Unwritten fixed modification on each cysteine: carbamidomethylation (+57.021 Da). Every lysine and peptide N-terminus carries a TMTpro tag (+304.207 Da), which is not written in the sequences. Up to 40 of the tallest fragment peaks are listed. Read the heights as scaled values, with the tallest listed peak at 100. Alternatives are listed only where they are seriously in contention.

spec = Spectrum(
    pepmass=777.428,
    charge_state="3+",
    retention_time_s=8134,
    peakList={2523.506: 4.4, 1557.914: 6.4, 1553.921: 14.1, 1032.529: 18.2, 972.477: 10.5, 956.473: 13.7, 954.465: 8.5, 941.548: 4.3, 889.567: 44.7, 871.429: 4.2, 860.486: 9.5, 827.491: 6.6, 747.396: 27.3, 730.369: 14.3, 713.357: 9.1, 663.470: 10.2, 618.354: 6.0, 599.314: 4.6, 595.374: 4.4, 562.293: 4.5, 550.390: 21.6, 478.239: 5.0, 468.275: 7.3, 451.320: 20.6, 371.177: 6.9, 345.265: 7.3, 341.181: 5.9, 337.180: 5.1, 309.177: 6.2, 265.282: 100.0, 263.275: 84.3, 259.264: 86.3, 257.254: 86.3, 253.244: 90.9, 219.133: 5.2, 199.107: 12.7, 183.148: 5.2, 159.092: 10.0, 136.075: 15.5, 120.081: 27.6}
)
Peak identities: 451.320 y1 +K, 550.390 y2 +V, 663.470 y3 +L, 889.567 y5 +PE, 468.275 b1 +Y, 599.314 b2 +M, 713.357 b3 +N, 871.429 b5 +TG, 972.477 b6 +T, 954.465 b6-H2O, 136.075 imm Y
Top hit: YMNTGTVCPLPELVK
Est. probability: 0.99
Molecular formula: C92[13C]14H174N20[15N]4O29S2 | Cleavages seen: 9 of 14 | Peptide ends: one end was not made by the enzyme

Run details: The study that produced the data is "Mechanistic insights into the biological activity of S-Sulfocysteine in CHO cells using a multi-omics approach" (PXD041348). Derived from Cricetulus griseus. Recorded for this sample: run type: fraction series; strain: CHO-K1 GS; material: cells; extract: tryptic peptides, high pH reversed-phase fraction; fraction: fraction 3. Digestion: trypsin. What were the spectra measured on? timsTOF Pro.